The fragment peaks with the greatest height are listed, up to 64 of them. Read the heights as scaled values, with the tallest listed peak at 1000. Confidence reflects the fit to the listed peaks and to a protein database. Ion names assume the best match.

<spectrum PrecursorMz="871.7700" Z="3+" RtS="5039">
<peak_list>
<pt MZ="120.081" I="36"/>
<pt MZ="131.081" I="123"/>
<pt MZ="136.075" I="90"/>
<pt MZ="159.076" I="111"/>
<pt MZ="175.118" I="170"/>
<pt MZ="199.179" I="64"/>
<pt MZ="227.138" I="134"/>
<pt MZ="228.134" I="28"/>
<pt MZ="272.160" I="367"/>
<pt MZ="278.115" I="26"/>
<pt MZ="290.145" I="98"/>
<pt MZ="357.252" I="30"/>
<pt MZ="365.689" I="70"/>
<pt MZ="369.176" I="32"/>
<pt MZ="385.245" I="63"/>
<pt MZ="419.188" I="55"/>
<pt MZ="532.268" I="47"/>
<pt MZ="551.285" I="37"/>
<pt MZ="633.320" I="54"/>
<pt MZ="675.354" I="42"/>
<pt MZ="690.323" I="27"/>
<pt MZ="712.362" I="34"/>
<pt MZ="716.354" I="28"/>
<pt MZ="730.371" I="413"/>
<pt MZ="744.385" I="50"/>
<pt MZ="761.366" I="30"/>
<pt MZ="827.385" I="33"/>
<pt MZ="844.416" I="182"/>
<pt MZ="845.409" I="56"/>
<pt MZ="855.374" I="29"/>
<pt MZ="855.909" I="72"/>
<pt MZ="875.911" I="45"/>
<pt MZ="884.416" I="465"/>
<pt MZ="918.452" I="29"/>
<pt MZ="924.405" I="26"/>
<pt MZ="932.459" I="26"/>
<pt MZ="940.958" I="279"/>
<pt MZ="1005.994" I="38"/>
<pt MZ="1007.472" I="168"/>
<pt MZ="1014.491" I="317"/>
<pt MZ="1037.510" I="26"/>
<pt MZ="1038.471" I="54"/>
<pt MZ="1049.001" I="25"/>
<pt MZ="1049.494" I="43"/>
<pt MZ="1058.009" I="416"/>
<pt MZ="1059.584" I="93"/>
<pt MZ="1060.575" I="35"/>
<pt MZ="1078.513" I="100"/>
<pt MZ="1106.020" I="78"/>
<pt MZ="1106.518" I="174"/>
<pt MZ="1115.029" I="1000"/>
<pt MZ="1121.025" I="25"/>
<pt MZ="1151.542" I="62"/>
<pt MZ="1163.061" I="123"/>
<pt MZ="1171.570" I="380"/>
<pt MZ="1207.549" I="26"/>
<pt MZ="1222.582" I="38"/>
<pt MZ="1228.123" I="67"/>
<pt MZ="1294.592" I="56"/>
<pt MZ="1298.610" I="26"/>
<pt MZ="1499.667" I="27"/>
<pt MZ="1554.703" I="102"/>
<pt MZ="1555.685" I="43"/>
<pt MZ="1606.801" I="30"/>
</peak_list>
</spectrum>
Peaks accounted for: 175.118 = y1; 290.145 = y2; 419.188 = y3; 532.268 = y4; 633.320 = y5; 730.371 = y6; 365.689 = y6++; 844.416 = y7; 1007.472 = y8; 1078.513 = y9; 1207.549 = y10; 1294.592 = y11; 1554.703 = y13; 855.909 = y14++; 884.416 = y15++; 940.958 = y16++; 1014.491 = y17++; 1058.009 = y18++; 1115.029 = y19++; 1171.570 = y20++; 1228.123 = y21++; 159.076 = b2; 272.160 = b3; 385.245 = b4; 1059.584 = b10; 712.362 = y6-H2O; 827.385 = y7-NH3; 875.911 = y15-NH3++; 1049.001 = y18-H2O++; 1049.494 = y18-NH3++; 1106.020 = y19-H2O++; 1106.518 = y19-NH3++; 1163.061 = y20-NH3++; 716.354 = b7-NH3; 131.081 = a2; 228.134 = internal LN; 278.115 = internal YN; 120.081 = immonium F; 136.075 = immonium Y
Proposed sequence: SALLNSFIGRPYSEAYNPTIEDR [very high, 99%]
PTMs: none
Calculated monoisotopic mass: 2612.2871 Da
Precursor mass error: +0.4 ppm
Matched intensity: 86%
Backbone bonds with an ion: 20 of 22
From protein: Mitochondrial Rho GTPase (KIW84_064048, A0A9D5A853)
Position in protein: 440-462

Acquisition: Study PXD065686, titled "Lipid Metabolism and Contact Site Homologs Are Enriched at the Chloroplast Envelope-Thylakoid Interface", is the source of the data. Organism(s): Lathyrus oleraceus. Experimental condition: material: chloroplast membrane fraction; extract: sucrose gradient membrane fraction, in-gel tryptic digest. Proteolysis: trypsin. Analysis was carried out on Orbitrap Eclipse.